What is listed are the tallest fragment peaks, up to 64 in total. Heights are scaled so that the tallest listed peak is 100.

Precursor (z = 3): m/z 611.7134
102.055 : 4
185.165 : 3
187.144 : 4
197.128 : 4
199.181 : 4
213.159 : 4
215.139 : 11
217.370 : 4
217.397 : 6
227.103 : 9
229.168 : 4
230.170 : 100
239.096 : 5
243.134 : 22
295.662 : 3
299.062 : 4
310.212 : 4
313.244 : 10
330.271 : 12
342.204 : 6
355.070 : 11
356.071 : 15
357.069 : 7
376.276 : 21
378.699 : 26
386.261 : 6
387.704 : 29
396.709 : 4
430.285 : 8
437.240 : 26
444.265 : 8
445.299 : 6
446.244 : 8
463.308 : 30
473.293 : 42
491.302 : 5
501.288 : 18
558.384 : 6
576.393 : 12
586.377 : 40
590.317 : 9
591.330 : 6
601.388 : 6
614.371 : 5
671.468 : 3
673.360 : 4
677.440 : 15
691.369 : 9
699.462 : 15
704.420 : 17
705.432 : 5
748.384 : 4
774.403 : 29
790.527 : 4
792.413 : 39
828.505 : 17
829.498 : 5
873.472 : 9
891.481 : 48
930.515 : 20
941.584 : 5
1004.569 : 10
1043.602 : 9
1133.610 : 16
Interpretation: [TMT6plex]-VN[Deamidated]FLPEIITLSK[TMT6plex]
ID confidence: 0.98
Monoisotopic mass: 1832.1065 Da
Precursor mass error: +6.5 ppm
Matched intensity: 30%
Precursor neutral mass: 1832.118 Da
Peaks accounted for:
immonium E 102.055
cleaved tag 230.170
y1 376.276
b2 444.265
y2-H2O 445.299
y2 463.308
y3-H2O 558.384
y3 576.393
b3 591.330
y4 677.440
b4 704.420
y5 790.527
b6 930.515
b7 1043.602

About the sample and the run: The sample comes from Rattus norvegicus. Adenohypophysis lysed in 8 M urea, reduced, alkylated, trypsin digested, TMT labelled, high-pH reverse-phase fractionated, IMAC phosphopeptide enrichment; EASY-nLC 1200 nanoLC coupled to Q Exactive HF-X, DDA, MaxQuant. Recorded for this sample: material: adenohypophysis; multiplexed conditions: negative control and GnRH (gonadorelin) treated. The digest was prepared with trypsin. Fragment ions were generated by HCD.